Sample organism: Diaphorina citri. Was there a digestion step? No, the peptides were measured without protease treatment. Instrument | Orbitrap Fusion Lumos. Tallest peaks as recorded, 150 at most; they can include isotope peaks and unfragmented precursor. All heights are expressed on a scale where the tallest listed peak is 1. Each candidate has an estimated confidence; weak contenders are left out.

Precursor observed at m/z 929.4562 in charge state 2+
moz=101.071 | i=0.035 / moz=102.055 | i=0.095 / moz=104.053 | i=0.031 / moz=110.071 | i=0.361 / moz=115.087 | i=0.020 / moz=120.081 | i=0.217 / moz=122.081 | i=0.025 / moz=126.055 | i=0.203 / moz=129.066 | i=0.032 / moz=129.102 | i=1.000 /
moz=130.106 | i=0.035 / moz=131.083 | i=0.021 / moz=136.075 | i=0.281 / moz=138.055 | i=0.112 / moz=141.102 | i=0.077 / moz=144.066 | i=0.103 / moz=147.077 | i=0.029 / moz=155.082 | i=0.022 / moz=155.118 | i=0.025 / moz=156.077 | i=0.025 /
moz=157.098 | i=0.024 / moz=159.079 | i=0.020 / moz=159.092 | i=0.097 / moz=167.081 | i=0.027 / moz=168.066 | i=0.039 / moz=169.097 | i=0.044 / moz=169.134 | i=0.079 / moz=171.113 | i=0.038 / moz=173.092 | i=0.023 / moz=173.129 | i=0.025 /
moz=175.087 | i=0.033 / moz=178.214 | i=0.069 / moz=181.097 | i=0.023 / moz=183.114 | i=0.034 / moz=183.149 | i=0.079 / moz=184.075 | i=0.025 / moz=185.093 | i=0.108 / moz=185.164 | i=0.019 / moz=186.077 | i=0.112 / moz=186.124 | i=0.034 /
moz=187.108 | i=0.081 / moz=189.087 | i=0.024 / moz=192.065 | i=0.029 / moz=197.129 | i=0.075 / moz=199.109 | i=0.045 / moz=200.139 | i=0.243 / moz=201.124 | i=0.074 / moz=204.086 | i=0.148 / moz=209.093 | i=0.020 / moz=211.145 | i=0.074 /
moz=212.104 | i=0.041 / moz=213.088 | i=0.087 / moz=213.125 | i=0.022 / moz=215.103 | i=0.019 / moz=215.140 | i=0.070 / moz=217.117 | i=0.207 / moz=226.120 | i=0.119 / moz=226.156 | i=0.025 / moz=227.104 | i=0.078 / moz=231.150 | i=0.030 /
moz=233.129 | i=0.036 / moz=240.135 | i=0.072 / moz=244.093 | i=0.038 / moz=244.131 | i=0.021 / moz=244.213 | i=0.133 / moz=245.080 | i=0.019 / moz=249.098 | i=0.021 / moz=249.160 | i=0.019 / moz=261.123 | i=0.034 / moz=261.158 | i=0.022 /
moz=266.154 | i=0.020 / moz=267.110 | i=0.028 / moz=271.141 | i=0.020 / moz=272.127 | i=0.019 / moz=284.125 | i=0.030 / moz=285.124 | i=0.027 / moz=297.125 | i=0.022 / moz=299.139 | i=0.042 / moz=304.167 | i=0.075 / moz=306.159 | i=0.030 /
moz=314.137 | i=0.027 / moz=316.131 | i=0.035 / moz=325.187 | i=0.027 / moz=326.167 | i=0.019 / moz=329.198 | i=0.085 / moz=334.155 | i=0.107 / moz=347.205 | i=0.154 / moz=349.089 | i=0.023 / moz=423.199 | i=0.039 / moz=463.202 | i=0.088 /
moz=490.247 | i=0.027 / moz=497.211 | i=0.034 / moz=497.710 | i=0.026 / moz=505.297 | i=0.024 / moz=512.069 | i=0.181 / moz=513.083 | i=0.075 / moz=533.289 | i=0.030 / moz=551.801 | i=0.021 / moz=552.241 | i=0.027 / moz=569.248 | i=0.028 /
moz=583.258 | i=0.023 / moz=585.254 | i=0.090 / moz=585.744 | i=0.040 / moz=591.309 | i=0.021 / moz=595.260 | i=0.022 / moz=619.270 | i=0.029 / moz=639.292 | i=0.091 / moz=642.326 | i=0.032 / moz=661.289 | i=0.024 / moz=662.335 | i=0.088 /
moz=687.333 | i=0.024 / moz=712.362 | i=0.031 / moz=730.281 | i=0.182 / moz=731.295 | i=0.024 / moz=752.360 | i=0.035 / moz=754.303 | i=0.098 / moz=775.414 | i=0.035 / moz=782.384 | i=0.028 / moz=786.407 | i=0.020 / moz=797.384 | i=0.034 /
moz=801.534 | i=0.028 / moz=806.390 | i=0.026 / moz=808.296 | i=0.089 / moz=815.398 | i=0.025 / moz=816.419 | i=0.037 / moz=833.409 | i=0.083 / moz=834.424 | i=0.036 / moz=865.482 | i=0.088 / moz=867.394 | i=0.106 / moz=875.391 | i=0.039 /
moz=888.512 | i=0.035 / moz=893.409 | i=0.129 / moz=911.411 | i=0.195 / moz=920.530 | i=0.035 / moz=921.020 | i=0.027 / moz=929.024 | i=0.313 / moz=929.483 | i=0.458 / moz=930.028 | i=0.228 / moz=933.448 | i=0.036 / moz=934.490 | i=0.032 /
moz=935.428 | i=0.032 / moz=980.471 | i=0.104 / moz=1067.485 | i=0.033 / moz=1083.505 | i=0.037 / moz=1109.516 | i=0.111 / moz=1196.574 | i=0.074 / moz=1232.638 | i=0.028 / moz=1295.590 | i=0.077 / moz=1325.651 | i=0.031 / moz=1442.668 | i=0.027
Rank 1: AKFWEIISDEHGIDPT (confidence 0.90)
Mods: none
Error: +1.8 ppm
Backbone bonds with an ion: 7 of 15
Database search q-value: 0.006
Residues whose order the peaks leave open: A1-K2, S8-D14, P15-T16
Ions assigned: y2 (217.117), y10 (1083.505), y11 (1196.574), b2 (200.139), b3 (347.205), b4 (533.289), b5 (662.335), b6 (775.414), b7 (888.512), y1-18 (102.055), y2-18 (199.109), y3-18 (314.137), b2-17 (183.114), b3-18 (329.198), int. HGID (423.199), int. FWE (463.202), imm H (110.071), imm F (120.081), imm W (159.092)